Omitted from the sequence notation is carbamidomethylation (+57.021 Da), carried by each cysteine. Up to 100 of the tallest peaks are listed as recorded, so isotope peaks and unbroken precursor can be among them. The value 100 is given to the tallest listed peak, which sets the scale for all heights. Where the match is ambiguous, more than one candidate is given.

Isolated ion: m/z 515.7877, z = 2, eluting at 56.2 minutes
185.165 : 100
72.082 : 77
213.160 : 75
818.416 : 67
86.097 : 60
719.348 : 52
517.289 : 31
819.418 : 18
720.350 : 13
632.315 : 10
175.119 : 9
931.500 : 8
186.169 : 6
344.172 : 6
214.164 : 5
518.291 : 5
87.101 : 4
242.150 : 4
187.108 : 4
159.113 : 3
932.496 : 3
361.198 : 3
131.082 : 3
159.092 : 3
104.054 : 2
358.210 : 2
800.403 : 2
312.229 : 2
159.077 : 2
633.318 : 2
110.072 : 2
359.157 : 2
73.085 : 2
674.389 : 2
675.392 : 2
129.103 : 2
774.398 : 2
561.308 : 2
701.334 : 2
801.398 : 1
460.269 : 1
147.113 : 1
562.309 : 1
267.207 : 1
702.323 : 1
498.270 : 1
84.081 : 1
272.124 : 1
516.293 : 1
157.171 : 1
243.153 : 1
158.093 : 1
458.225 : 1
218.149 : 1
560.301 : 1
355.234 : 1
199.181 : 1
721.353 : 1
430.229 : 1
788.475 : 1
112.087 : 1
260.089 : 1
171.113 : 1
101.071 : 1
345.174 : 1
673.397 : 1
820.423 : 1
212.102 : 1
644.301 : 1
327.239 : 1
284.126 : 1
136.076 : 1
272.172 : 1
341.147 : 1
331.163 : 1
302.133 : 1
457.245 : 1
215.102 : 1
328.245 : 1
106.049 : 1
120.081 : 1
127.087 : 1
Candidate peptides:
  VLVSDGVWR [99%]
Modifications: none; Formula: C47H75N13O13; Theoretical neutral mass: 1029.5607 Da; Intensity explained: 87%; Cleavages seen: 7 of 8; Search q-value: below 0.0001; Source protein: Methyltransferase type 11 (Pden_2984, A1B6C3); Measured neutral mass: 1029.561 Da
Matched peaks: a2 185.165, imm. V 72.082, b2 213.160, y7 818.416, imm. L/I 86.097, y6 719.348, y7 isotope 819.418, y6 isotope 720.350, y5 632.315, y1 175.119, y8 931.500, a2 isotope 186.169, y2-NH3 344.172, b2 isotope 214.164, imm. L/I isotope 87.101, VS internal 187.108, VS-CO internal 159.113, y8 isotope 932.496, y2 361.198, imm. W 159.092, y7-H2O 800.403, b3 312.229, y5 isotope 633.318, VSDG internal 359.157, imm. V isotope 73.085, y6-H2O 701.334, y3 460.269, y6-NH3 702.323, DGV internal 272.124, y1-NH3 158.093, y6 2nd isotope 721.353, imm. R-NH3 112.087, SDG internal 260.089, y2-NH3 isotope 345.174, y7 2nd isotope 820.423, VSD-H2O internal 284.126, VSD internal 302.133, y8-H2O²⁺ 457.245

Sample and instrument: The sample analysed here came from Paracoccus denitrificans PD1222. Sample conditions: strain: PD1222; material: cells; time: mid-exponential phase; extract: SDS lysate, tryptic peptides (SP3). Digest: trypsin. MS instrument: Q Exactive.